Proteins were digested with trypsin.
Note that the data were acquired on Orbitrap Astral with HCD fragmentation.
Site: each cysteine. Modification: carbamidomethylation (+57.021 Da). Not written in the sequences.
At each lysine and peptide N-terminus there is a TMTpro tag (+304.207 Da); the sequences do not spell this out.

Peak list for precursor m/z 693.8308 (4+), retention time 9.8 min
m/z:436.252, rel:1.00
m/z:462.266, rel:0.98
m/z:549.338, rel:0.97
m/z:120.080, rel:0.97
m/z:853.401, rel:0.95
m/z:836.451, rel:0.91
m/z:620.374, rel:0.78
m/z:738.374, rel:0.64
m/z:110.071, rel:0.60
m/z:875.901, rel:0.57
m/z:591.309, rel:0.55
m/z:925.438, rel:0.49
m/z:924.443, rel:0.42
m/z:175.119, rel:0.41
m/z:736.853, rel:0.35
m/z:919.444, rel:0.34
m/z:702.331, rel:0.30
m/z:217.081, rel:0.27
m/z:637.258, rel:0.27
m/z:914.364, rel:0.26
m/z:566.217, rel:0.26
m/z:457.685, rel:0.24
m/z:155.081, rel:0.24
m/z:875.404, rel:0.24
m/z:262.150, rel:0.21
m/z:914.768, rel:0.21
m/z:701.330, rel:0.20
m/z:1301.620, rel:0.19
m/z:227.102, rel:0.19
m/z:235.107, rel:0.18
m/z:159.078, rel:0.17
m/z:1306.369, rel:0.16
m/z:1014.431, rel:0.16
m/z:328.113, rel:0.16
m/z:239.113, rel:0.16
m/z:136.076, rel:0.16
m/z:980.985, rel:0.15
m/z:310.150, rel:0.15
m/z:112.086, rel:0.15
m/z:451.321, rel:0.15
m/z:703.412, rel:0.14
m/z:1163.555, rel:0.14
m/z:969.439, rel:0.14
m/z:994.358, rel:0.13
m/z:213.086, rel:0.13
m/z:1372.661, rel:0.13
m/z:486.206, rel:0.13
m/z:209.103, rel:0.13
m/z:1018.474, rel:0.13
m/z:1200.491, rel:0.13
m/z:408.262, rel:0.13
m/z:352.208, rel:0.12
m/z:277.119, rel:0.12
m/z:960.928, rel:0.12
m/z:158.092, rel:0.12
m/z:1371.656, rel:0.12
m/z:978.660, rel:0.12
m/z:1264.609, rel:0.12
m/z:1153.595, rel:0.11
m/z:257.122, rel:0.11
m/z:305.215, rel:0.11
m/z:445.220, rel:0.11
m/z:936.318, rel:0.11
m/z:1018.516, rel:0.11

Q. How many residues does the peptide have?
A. Its length is 22 residues.

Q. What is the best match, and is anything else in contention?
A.
1) MIATDPDDTHAYNVADFESLSR, 0.99

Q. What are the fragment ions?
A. {"Imm-H": 110.071, "Imm-R-NH3": 112.086, "Imm-F": 120.080, "Imm-Y": 136.076, "y1-NH3+": 158.092, "y1+": 175.119, "internal HA": 209.103, "internal DP": 213.086, "internal TD": 217.081, "internal AY": 235.107, "internal TH": 239.113, "y2+": 262.150, "internal FE": 277.119, "tag ion": 305.215, "internal THA": 310.150, "internal DPD": 328.113, "a1+": 408.262, "b1+": 436.252, "y4+": 462.266, "internal HAYN": 486.206, "b2+": 549.338, "internal PDDTH": 566.217, "y5+": 591.309, "b3+": 620.374, "internal PDDTHA": 637.258, "b10++": 701.330, "b4-H2O+": 703.412, "b11++": 736.853, "y6+": 738.374, "b5+": 836.451, "y7+": 853.401, "b13++": 875.404, "y8+": 924.443, "y8+ isotope": 925.438, "b8+": 1163.555, "b9+": 1264.609, "y12+": 1371.656, "y12+ isotope": 1372.661}

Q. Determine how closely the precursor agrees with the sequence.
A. The calculated m/z equals 693.8331; accordingly, the error equals -3.3 ppm.

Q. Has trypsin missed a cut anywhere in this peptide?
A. No.